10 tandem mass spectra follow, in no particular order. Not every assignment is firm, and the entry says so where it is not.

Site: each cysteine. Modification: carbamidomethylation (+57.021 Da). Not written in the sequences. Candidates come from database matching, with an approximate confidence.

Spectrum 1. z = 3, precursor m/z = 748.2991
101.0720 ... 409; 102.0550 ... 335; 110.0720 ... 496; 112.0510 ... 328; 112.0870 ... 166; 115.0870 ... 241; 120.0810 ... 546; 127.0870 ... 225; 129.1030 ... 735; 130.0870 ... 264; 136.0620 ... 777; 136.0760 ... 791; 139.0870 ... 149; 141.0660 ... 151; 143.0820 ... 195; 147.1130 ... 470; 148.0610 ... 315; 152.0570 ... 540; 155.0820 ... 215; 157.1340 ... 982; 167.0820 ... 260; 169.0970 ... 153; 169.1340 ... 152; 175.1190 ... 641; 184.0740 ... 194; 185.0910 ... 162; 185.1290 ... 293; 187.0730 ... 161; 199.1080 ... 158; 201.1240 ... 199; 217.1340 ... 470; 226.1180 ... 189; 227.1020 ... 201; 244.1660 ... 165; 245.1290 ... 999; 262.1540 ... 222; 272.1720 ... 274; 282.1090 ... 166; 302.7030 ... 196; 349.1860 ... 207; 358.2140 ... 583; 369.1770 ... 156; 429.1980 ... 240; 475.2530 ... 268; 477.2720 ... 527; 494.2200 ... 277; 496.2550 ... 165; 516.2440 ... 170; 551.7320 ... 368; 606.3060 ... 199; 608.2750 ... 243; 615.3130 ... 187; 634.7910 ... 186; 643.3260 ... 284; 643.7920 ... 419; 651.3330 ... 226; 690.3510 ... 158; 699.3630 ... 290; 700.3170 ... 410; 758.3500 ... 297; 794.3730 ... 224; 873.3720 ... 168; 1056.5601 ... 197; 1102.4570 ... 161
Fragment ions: 101.0720 imm Q; 112.0870 imm R-NH3; 120.0810 imm F; 127.0870 a2; 155.0820 b2; 175.1190 y1; 245.1290 y2-NH3; 262.1540 y2; 349.1860 y3; 496.2550 y4; 643.3260 y5; 758.3500 y6; 873.3720 y7
Ranking:
#1 GPST[+79.9663]PLS[+79.9663]QQGQQDDFFSSR picked at isotope +1 | about even, 40%
#2 GPS[+79.9663]T[+79.9663]PLSQQGQQDDFFSSR picked at isotope +1 | less likely, 30%
#3 GPS[+79.9663]TPLS[+79.9663]QQGQQDDFFSSR picked at isotope +1 | less likely, 15%
These differ only in where the modification sits.
Measured neutral mass: 2241.875 Da (M+1 peak)

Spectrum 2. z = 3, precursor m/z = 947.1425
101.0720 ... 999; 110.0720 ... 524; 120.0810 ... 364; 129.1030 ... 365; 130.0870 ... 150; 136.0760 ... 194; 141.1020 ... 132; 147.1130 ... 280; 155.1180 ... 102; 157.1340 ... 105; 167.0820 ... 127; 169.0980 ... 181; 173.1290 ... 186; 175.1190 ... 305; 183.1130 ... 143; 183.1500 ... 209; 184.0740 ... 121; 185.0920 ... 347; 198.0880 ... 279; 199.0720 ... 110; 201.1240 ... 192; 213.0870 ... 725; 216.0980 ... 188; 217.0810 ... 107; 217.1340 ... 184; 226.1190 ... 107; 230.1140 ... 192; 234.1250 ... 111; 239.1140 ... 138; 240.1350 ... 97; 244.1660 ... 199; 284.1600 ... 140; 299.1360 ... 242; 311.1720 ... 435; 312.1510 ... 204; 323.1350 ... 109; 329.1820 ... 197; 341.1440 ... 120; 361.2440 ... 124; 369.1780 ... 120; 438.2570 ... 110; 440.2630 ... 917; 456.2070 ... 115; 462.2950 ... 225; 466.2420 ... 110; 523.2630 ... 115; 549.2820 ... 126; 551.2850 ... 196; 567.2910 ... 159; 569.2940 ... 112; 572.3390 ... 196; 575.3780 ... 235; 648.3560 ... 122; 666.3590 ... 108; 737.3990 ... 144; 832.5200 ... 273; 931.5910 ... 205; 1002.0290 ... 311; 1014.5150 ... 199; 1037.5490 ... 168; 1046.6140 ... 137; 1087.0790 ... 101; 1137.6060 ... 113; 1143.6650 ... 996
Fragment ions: 101.0720 imm Q; 129.1030 y1-H2O; 130.0870 y1-NH3; 147.1130 y1; 173.1290 a2; 183.1130 b2-H2O; 201.1240 b2; 311.1720 b3-H2O; 312.1510 b3-NH3; 329.1820 b3; 361.2440 y3; 369.1780 internal PDVG; 456.2070 internal PDVGS; 462.2950 y4; 569.2940 internal PDVGSI; 572.3390 y11++; 575.3780 y5; 832.5200 y8; 931.5910 y9; 1046.6140 y10; 1143.6650 y11
Ranking:
#1 LSQPSSS[+79.9663]PSSLDTQSIPDVGSILTTLK picked at isotope +1 | about even, 45%
#2 LSQPSSSPSSLDTQS[+79.9663]IPDVGSILTTLK picked at isotope +1 | less likely, 10%
#3 LSQPSS[+79.9663]SPSSLDTQSIPDVGSILTTLK picked at isotope +1 | less likely, 10%
#4 LSQPSSSPSSLDT[+79.9663]QSIPDVGSILTTLK picked at isotope +1 | less likely, 5%
These differ only in where the modification sits.
Measured neutral mass: 2838.406 Da (M+1 peak)

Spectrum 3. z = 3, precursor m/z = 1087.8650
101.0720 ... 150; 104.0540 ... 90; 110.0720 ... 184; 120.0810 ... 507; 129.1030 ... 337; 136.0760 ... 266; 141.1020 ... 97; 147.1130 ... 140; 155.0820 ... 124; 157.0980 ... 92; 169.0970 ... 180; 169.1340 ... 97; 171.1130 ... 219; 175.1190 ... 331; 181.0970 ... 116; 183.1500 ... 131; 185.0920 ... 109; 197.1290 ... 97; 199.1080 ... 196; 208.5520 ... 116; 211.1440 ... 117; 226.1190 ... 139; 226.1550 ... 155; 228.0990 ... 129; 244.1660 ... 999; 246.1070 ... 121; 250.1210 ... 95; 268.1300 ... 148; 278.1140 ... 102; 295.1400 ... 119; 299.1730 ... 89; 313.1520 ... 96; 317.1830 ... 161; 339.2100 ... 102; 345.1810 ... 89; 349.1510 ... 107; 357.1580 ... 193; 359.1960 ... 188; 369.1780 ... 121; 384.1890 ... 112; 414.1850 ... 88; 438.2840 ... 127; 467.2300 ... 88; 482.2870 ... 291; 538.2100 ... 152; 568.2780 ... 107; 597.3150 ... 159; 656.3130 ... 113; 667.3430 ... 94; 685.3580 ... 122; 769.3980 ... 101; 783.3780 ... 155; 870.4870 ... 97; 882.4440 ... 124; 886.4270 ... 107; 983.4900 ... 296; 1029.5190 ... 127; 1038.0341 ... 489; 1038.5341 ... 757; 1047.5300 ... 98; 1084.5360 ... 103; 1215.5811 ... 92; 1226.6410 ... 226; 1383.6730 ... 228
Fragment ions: 101.0720 imm Q; 104.0540 imm M; 120.0810 imm F; 129.1030 y1-H2O; 147.1130 y1; 226.1550 y2-H2O; 228.0990 b3-H2O; 244.1660 y2; 246.1070 b3; 299.1730 internal QGL; 317.1830 a4; 345.1810 b4; 357.1580 internal PMQ; 359.1960 y3; 384.1890 b5-H2O; 656.3130 internal PMQGLE; 685.3580 b8-H2O; 870.4870 y8; 1226.6410 y11
Ranking:
#1 TSGVGTTVGSATAGTVSSLAFT[+79.9663]PMQGLELVDPK picked at isotope +2 | less likely, 35%
#2 TSGVGTT[+79.9663]VGSATAGTVSSLAFTPMQGLELVDPK picked at isotope +2 | less likely, 5%
These differ only in where the modification sits.
Measured neutral mass: 3260.573 Da (M+2 peak)

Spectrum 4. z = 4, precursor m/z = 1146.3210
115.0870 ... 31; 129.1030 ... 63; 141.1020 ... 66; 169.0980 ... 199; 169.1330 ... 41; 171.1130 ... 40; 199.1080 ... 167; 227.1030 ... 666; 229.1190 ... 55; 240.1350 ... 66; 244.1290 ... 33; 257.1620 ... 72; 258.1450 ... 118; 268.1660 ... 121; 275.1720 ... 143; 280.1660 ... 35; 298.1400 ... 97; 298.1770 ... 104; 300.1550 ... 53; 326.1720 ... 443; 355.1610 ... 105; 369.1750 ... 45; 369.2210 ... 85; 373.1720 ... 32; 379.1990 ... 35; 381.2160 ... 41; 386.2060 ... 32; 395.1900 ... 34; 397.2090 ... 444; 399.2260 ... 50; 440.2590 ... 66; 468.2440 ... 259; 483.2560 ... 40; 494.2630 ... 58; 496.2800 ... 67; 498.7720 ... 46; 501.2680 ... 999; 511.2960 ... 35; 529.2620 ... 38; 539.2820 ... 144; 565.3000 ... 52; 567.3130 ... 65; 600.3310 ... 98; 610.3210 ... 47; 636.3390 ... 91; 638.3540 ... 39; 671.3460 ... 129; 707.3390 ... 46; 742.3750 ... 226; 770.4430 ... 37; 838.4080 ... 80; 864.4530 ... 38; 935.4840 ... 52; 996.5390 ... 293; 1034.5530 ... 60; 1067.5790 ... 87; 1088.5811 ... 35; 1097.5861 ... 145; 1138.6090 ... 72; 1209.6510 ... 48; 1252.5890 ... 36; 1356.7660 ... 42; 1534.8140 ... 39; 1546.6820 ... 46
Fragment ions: 129.1030 y1-H2O; 171.1130 b2; 258.1450 y2-H2O; 300.1550 b3; 373.1720 y3-NH3; 935.4840 y17-H3PO4++; 996.5390 b9; 1067.5790 b10
Ranking:
#1 VAENLQEVLALVGQHFEHS[+79.9663]KTTTEGLQTKVINAM[+15.9949]PT[+79.9663]VNEK picked at isotope +2 | less likely, 15%
#2 VAENLQEVLALVGQHFEHSKT[+79.9663]TTEGLQTKVINAM[+15.9949]PT[+79.9663]VNEK picked at isotope +2 | less likely, 10%
#3 VAENLQEVLALVGQHFEHSKTTT[+79.9663]EGLQTKVINAM[+15.9949]PT[+79.9663]VNEK picked at isotope +2 | less likely, 5%
#4 VAENLQEVLALVGQHFEHSKTT[+79.9663]TEGLQTKVINAM[+15.9949]PT[+79.9663]VNEK picked at isotope +2 | less likely, 5%
These differ only in where the modification sits.
Measured neutral mass: 4581.255 Da (M+2 peak)

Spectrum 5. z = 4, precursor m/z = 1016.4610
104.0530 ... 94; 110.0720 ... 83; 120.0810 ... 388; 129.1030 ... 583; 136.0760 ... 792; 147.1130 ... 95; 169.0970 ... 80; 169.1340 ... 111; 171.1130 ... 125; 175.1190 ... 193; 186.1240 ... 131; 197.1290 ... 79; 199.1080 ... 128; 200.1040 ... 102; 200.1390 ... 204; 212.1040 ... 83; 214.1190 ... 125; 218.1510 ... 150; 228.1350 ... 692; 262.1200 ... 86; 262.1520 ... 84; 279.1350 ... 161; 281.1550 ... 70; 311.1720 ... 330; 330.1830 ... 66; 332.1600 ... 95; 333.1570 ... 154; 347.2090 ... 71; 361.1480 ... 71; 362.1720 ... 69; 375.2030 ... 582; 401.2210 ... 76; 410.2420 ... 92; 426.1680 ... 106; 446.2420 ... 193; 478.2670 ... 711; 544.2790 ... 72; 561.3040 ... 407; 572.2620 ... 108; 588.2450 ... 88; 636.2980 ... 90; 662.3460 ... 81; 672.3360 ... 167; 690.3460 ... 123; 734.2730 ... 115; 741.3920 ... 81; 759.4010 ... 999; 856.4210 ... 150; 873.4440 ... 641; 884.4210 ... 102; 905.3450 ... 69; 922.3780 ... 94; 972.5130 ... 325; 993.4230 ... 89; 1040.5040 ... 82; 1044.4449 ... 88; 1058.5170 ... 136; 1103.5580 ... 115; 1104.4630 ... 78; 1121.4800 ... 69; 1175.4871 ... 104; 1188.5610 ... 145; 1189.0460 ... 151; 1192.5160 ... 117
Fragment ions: 104.0530 imm M; 110.0720 imm H; 120.0810 imm F; 136.0760 imm Y; 169.0970 internal AP; 169.1340 internal PV-CO; 171.1130 internal PT-CO; 175.1190 y1; 186.1240 internal VN-CO; 197.1290 internal PV; 199.1080 internal PT; 200.1040 internal AQ; 212.1040 internal NP; 214.1190 internal VN; 262.1520 y2; 281.1550 y5++; 311.1720 internal PVN; 362.1720 internal VFD; 410.2420 internal PVNV; 426.1680 b8++; 446.2420 y4-H2O; 544.2790 y5-NH3; 561.3040 y5; 588.2450 b12-NH3++; 662.3460 y6; 672.3360 internal PVNVFD; 741.3920 y7-H2O; 759.4010 y7; 856.4210 y8-NH3; 873.4440 y8; 905.3450 b9-NH3; 922.3780 b9; 972.5130 y9; 993.4230 b10; 1103.5580 y10; 1104.4630 b11-NH3; 1121.4800 b11; 1175.4871 b12-NH3; 1192.5160 b12
Ranking:
#1 QHDNNGNAAAQAPTPPSATEAPVNVFDY[+79.9663]MVNPTPTTSR picked at isotope +2 | about even, 40%
#2 QHDNNGNAAAQAPT[+79.9663]PPSATEAPVNVFDYMVNPTPTTSR picked at isotope +2 | about even, 40%
#3 QHDNNGNAAAQAPTPPS[+79.9663]ATEAPVNVFDYMVNPTPTTSR picked at isotope +2 | less likely, 5%
These differ only in where the modification sits.
Measured neutral mass: 4061.815 Da (M+2 peak)

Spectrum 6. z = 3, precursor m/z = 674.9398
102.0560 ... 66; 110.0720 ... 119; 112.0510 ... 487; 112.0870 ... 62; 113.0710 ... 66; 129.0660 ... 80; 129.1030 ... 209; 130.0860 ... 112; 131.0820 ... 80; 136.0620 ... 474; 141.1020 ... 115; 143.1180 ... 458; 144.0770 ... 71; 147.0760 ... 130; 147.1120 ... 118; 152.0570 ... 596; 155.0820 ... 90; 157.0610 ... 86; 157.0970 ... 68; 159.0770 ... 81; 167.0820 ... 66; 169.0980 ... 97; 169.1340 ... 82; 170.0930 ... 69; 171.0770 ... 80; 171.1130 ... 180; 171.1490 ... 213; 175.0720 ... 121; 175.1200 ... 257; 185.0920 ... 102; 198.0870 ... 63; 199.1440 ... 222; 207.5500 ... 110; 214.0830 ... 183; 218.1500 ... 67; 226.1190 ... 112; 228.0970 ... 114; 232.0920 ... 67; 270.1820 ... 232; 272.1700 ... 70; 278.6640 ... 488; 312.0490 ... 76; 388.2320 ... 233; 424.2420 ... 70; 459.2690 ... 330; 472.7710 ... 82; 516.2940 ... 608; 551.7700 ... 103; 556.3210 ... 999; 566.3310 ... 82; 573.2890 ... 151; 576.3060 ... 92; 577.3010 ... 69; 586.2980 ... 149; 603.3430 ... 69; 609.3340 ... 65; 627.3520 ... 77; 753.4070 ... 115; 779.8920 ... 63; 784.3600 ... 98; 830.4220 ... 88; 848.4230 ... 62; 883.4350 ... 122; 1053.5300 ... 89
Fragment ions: 110.0720 imm H; 112.0870 imm R-NH3; 143.1180 a2; 171.1130 b2; 175.1200 y1; 226.1190 internal PAG; 278.6640 y6++; 388.2320 y4; 459.2690 y5; 556.3210 y6; 609.3340 b6; 627.3520 y7; 753.4070 y9-H3PO4
Ranking:
#1 GLTTHVT[+79.9663]GGS[+79.9663]TGS[+79.9663]APAGGVR | less likely, 30%
#2 GLTTHVT[+79.9663]GGST[+79.9663]GS[+79.9663]APAGGVR | less likely, 20%
#3 GLTTHVTGGS[+79.9663]T[+79.9663]GS[+79.9663]APAGGVR | less likely, 20%
#4 GLTTHVT[+79.9663]GGS[+79.9663]T[+79.9663]GSAPAGGVR | less likely, 5%
These differ only in where the modification sits.
Measured neutral mass: 2021.798 Da

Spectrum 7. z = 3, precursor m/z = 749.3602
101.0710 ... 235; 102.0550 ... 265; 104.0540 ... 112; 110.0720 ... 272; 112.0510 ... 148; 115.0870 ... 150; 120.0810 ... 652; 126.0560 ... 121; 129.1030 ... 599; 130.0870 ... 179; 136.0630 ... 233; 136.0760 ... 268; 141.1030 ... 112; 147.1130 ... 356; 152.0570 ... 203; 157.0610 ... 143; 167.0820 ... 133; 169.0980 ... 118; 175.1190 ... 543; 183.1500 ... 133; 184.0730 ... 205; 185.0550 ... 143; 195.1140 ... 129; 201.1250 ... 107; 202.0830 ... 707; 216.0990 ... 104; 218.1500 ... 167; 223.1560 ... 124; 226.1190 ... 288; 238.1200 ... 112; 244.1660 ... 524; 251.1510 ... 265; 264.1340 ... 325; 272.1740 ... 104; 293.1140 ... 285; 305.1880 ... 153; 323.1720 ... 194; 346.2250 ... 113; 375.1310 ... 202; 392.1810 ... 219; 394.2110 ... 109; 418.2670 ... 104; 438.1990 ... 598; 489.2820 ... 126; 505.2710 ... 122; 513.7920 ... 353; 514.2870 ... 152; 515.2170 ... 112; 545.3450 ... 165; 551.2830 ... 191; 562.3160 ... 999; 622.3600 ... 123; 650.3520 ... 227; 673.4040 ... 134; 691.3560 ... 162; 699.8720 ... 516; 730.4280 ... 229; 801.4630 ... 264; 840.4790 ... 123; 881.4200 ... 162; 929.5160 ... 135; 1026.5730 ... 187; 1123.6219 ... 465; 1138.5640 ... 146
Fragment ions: 101.0710 imm Q; 104.0540 imm M; 175.1190 y1; 323.1720 internal PPQ; 375.1310 b4-H3PO4; 394.2110 internal APPQ; 438.1990 internal PPQD; 489.2820 y4; 505.2710 y10-NH3++; 513.7920 y10++; 551.2830 internal PPQDL; 562.3160 y11++; 650.3520 internal PPQDLV; 673.4040 y6; 730.4280 y7; 801.4630 y8; 929.5160 y9; 1026.5730 y10; 1123.6219 y11
Ranking:
#1 S[+79.9663]M[+15.9949]SAPPQDLVPPQAGALSNLR picked at isotope +1 | about even, 45%
#2 SM[+15.9949]S[+79.9663]APPQDLVPPQAGALSNLR picked at isotope +1 | about even, 45%
These differ only in where the modification sits.
Measured neutral mass: 2245.059 Da (M+1 peak)

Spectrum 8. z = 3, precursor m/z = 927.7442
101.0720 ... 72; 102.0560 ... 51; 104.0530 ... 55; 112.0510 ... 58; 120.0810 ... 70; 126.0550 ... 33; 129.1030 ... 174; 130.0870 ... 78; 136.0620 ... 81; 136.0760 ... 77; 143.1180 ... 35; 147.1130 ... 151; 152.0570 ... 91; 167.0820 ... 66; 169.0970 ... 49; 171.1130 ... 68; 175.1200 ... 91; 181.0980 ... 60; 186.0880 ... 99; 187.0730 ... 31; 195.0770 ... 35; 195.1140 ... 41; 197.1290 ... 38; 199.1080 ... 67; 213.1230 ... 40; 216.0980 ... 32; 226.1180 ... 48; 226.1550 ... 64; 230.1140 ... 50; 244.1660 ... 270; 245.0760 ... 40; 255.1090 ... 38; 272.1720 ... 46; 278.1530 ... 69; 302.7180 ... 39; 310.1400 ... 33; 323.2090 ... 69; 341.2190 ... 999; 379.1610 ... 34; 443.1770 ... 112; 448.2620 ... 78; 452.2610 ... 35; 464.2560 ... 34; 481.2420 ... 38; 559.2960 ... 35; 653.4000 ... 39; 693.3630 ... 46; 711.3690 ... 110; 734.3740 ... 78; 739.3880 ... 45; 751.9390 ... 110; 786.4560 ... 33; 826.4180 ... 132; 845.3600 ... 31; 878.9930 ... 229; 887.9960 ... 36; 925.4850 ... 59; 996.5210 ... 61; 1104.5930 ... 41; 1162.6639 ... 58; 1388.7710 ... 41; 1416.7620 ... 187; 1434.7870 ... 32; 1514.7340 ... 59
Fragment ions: 101.0720 imm Q; 102.0560 imm E; 104.0530 imm M; 129.1030 y1-H2O; 130.0870 y1-NH3; 136.0760 imm Y; 147.1130 y1; 278.1530 y2; 448.2620 y4; 559.2960 y5-NH3; 711.3690 b7-H3PO4; 739.3880 y6; 826.4180 y7; 925.4850 y8; 996.5210 y9
Ranking:
#1 LS[+79.9663]PTTTQPTEDMTNGEAVSYQGLMK picked at isotope +2 | less likely, 30%
#2 LSPTTTQPTEDMT[+79.9663]NGEAVSYQGLMK picked at isotope +2 | less likely, 20%
#3 LSPTTT[+79.9663]QPTEDMTNGEAVSYQGLMK picked at isotope +2 | less likely, 15%
#4 LSPTT[+79.9663]TQPTEDMTNGEAVSYQGLMK picked at isotope +2 | less likely, 5%
These differ only in where the modification sits.
Measured neutral mass: 2780.211 Da (M+2 peak)

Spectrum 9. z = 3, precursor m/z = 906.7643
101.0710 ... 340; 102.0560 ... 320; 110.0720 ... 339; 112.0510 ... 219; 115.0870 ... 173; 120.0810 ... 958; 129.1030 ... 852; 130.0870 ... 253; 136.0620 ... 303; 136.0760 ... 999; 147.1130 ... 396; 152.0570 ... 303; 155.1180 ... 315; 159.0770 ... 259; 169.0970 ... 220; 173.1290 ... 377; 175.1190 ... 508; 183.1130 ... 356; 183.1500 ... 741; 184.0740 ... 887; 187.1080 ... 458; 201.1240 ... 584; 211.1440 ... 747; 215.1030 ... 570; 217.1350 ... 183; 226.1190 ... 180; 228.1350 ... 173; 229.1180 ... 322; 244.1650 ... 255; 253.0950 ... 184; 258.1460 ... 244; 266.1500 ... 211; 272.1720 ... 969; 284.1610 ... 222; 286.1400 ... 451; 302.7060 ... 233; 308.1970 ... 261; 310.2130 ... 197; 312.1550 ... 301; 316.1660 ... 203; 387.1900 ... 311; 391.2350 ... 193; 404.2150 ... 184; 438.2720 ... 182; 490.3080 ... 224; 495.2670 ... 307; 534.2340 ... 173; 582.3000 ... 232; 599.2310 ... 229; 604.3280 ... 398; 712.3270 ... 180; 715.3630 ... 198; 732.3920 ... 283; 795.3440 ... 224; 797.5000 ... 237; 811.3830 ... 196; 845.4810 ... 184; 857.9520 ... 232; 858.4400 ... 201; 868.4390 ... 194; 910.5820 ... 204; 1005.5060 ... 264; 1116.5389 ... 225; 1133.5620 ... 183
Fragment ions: 101.0710 imm Q; 102.0560 imm E; 129.1030 y1-H2O; 130.0870 y1-NH3; 136.0760 imm Y; 147.1130 y1; 173.1290 a2; 183.1130 b2-H2O; 201.1240 b2; 258.1460 y2-H2O; 286.1400 internal DGL; 310.2130 internal PLV; 312.1550 b3-H2O; 387.1900 y3-NH3; 404.2150 y3; 438.2720 internal PLVQ; 599.2310 b6-H2O; 604.3280 y5; 715.3630 y6-NH3; 732.3920 y6; 845.4810 y7; 1005.5060 y8; 1116.5389 y9-NH3; 1133.5620 y9
Ranking:
#1 SLEDDGLTVT[+79.9663]YPLVQCIQSLQEK picked at isotope +2 | less likely, 30%
#2 S[+79.9663]LEDDGLTVTYPLVQCIQSLQEK picked at isotope +2 | less likely, 30%
#3 SLEDDGLTVTY[+79.9663]PLVQCIQSLQEK picked at isotope +2 | less likely, 15%
#4 SLEDDGLT[+79.9663]VTYPLVQCIQSLQEK picked at isotope +2 | less likely, 10%
These differ only in where the modification sits.
Measured neutral mass: 2717.271 Da (M+2 peak)

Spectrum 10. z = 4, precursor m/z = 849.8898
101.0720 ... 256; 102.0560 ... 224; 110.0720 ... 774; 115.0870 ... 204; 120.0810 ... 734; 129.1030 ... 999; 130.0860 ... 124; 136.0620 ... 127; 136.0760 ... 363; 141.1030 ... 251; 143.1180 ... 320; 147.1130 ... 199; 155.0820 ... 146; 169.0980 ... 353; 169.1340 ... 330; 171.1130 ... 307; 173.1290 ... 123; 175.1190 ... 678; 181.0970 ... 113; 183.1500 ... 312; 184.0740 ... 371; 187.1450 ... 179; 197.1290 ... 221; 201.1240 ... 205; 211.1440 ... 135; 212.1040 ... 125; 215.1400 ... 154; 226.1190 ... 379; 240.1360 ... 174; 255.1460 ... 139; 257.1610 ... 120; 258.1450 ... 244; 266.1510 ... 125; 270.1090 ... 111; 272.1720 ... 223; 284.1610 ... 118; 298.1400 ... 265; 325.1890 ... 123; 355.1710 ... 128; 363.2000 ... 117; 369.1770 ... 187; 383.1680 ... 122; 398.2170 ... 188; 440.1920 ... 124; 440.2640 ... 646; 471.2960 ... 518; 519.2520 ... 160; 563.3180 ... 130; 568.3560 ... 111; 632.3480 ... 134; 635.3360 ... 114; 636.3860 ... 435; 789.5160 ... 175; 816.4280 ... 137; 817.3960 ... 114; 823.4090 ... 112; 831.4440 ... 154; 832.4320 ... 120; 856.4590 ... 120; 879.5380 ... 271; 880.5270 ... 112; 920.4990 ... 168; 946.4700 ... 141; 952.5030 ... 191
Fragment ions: 101.0720 imm Q; 102.0560 imm E; 110.0720 imm H; 129.1030 y1-H2O; 130.0860 y1-NH3; 147.1130 y1; 257.1610 y2-H2O; 258.1450 y2-NH3; 355.1710 a4; 383.1680 b4; 440.1920 b5; 440.2640 y8++; 471.2960 y4; 879.5380 y8
Ranking:
#1 SSAHGPLKSESEDT[+79.9663]PGDATGHASSEPPTLPVQK picked at isotope +2 | less likely, 20%
#2 SSAHGPLKSESEDTPGDATGHAS[+79.9663]SEPPTLPVQK picked at isotope +2 | less likely, 10%
#3 SSAHGPLKS[+79.9663]ESEDTPGDATGHASSEPPTLPVQK picked at isotope +2 | less likely, 10%
#4 SSAHGPLKSES[+79.9663]EDTPGDATGHASSEPPTLPVQK picked at isotope +2 | less likely, 5%
These differ only in where the modification sits.
Measured neutral mass: 3395.530 Da (M+2 peak)

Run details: The origin of the sample is Neurospora crassa. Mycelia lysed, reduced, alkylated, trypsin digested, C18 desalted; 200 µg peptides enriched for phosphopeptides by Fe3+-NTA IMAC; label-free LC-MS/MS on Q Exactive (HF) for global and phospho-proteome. Digestion of the proteins employed trypsin.